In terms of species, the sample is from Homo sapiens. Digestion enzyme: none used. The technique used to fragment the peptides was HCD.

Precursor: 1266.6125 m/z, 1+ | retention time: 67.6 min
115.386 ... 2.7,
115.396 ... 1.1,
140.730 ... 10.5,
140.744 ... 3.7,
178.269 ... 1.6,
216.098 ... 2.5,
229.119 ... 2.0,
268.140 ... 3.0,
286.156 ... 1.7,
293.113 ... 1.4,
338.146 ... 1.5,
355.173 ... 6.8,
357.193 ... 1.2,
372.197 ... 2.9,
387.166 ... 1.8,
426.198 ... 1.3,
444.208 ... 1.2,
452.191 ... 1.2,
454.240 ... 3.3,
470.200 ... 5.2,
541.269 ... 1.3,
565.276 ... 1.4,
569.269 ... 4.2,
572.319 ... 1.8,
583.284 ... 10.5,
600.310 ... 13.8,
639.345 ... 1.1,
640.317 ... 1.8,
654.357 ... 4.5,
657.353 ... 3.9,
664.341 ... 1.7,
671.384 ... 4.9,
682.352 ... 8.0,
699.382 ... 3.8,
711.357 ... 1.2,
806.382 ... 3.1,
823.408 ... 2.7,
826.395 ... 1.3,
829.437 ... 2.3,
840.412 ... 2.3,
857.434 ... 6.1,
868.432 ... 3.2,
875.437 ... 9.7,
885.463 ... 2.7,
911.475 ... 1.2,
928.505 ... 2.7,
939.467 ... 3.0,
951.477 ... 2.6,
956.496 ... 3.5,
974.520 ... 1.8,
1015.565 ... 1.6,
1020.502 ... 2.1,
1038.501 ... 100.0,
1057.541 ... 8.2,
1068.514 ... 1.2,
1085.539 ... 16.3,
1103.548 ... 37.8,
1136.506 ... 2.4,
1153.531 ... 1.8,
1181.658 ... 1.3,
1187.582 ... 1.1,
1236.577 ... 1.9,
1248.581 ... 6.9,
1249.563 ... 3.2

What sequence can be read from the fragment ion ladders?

The precursor at m/z 1266.6125 with charge 1+ has a neutral mass of 1265.605 Da.

Here is the y series, read from the C-terminus and starting from water plus a proton (19.018):
y(n) 823.408: +804.390 = a gap (residues unknown)
y(n) 951.477: +128.069 = Q
y(n) 1038.501: +87.024 = S
y(n) 1153.531: +115.030 = D
Interval from the last y ion to the full peptide (MH+): 113.08 = L/I

b ions, from the N-terminus, starting at a proton (1.007):
b2 229.119: +228.112 = a gap (could be D + L/I, or E + V, or M + P, in either order)
b4 444.208: +215.089 = a gap (could be N + T, or Q + S, in either order)
b5 600.310: +156.102 = R
b6 699.382: +99.072 = V
b7 885.463: +186.081 = W
b8 956.496: +71.033 = A
b9 1085.539: +129.043 = E
The last b ion falls 163.06 short of MH+ minus water, which corresponds to Y

Peptide matched to the spectrum: IDSQRVWAEY, computed mass 1265.604 Da. The ladders do not distinguish L from I.

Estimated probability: 99%
Labelled peaks: 1038.501 y8, 1085.539 b9, 600.310 b5, 583.284 b5-NH3, 1057.541 a9, 682.352 b6-NH3, 671.384 a6, 699.382 b6, 956.496 b8, 868.432 b7-NH3, 806.382 y6-NH3, 939.467 b8-NH3, 372.197 int SQR, 885.463 b7, 928.505 a8, 823.408 y6, 951.477 y7, 216.098 int SQ, 1136.506 y9-NH3, 1020.502 y8-H2O, 229.119 b2, 572.319 a5, 387.166 int WAE, 1153.531 y9, 286.156 int VW, 293.113 y2-H2O, 1068.514 b9-NH3, 444.208 b4, 357.193 int VWA